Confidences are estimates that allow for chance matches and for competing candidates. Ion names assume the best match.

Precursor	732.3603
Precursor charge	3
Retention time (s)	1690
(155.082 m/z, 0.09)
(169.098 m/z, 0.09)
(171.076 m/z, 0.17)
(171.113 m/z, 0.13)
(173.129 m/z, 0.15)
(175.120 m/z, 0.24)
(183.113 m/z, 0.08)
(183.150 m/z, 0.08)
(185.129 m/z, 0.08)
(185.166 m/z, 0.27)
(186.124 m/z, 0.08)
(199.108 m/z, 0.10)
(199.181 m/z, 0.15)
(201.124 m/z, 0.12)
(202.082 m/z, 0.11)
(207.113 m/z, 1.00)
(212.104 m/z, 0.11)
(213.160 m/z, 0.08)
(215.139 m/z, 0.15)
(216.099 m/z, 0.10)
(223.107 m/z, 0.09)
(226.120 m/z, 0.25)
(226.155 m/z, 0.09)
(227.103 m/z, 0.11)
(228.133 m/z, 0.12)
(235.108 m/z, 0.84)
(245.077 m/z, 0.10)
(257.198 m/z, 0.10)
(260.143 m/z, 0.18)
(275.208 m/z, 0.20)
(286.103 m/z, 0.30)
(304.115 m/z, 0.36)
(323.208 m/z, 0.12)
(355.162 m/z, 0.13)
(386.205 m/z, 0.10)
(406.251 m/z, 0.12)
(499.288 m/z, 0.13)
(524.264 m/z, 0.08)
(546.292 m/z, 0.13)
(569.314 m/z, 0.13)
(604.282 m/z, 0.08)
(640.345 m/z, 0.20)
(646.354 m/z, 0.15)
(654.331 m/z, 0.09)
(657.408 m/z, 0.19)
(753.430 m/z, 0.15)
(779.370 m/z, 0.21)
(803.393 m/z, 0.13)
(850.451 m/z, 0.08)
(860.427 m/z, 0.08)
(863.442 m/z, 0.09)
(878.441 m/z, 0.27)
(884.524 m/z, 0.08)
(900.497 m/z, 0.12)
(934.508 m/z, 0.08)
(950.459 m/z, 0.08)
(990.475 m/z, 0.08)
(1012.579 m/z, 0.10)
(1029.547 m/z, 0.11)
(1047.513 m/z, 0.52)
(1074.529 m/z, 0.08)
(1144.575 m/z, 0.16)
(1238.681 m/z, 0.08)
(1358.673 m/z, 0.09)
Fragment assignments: {"275.208": "y2", "406.251": "y3", "569.314": "y4", "640.345": "y5", "753.430": "y6", "900.497": "y7", "1029.547": "y8", "1144.575": "y9", "235.108": "b2", "257.198": "y2-H2O", "207.113": "a2"}
Proposed peptide: YAVDNKM(ox)NVDEFLAYMKK [0.99]
Backbone bonds with an ion: 9 of 17
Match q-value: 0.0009
From protein: ATP citrate lyase, alpha subunit (aclA, A0A0K2G940)
Position in protein: 463-480
Species: Nitrospira moscoviensis
Neutral mass: 2194.059 Da
Residues the ladder does not order: Y1-A2, V3-V9

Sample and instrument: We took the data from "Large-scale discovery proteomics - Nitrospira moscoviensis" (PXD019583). In terms of species, the sample is from Nitrospira moscoviensis. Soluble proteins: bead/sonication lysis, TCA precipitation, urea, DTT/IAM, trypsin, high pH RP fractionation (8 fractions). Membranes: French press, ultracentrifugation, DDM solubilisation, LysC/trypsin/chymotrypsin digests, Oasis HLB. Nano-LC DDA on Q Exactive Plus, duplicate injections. Recorded for this sample: strain: M-1; genome: NZ_CP011801.1; material: cells; medium: NOB mineral salts medium with nitrite; setting: membrane bioreactor, steady state; extract: membrane protein fraction (DDM solubilised). Digestion was done with trypsin.